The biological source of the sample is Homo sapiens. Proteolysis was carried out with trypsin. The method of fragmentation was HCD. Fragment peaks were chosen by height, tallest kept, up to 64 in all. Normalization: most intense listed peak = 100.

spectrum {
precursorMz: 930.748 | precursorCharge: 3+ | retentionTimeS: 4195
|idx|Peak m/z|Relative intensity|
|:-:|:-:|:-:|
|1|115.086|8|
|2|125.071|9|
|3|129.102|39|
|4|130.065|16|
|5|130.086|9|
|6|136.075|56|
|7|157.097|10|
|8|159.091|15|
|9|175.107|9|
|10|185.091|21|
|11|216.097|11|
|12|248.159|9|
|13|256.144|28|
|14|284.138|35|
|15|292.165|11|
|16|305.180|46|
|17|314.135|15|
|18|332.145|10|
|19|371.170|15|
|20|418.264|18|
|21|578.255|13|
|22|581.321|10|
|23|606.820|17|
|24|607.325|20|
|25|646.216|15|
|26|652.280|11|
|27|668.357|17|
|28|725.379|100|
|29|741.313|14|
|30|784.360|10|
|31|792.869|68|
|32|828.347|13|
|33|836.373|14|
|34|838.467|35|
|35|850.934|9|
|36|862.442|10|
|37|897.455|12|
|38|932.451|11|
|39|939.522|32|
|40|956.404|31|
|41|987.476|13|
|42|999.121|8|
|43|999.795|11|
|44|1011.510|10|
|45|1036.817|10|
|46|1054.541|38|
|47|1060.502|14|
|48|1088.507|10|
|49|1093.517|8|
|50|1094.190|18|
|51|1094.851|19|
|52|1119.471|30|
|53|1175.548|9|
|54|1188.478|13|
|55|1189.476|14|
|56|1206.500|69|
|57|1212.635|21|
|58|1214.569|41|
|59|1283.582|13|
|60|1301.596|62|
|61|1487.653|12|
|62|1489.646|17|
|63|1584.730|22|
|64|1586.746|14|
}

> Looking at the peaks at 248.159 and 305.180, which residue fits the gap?
Gap of 57.021 observed, consistent with residue mass 57.021 for glycine (G).

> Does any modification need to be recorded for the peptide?
Yes: carbamidomethylation on C14.

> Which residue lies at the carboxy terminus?
Lysine, K.

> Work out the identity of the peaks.
248.159 (y2 +TK) | 305.180 (y3 +G) | 418.264 (y4 +I) | 581.321 (y5 +Y) | 668.357 (y6 +S) | 725.379 (y7 +G) | 838.467 (y8 +I) | 939.522 (y9 +T) | 1054.541 (y10 +D) | 1214.569 (y11 +C(cam)) | 1301.596 (y12 +S) | 1584.730 (y14 +PW) | 792.869 (y14 2+) | 836.373 (y15 2+ +S) | 292.165 (b2 +YK) | 578.255 (b5 +GND) | 741.313 (b6 +Y) | 828.347 (b7 +S) | 956.404 (b8 +Q) | 1119.471 (b9 +Y) | 1206.500 (b10 +S) | 652.280 (b11 2+ +P) | 1489.646 (b12 +W) | 129.102 (y1-H2O) | 130.086 (y1-NH3) | 1283.582 (y12-H2O) | 784.360 (y14-NH3 2+) | 1188.478 (b10-H2O) | 1189.476 (b10-NH3) | 157.097 (int SP-CO) | 185.091 (int SP) | 216.097 (int SQ) | 256.144 (int PW-CO) | 284.138 (int PW) | 371.170 (int SPW) | 136.075 (imm Y) | 159.091 (imm W)

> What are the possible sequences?
YKGNDYSQYSPWSC(cam)DTIGSYIGTK, probability 0.99

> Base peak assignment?
The identity of the m/z 725.379 peak is y7: the last 7 residues (GSYIGTK), charge 1+.

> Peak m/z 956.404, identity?
At m/z 956.404 the ion is b8, which denotes the first 8 residues (YKGNDYSQ), charge 1+.

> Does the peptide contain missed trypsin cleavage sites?
The peptide has 1, after K2.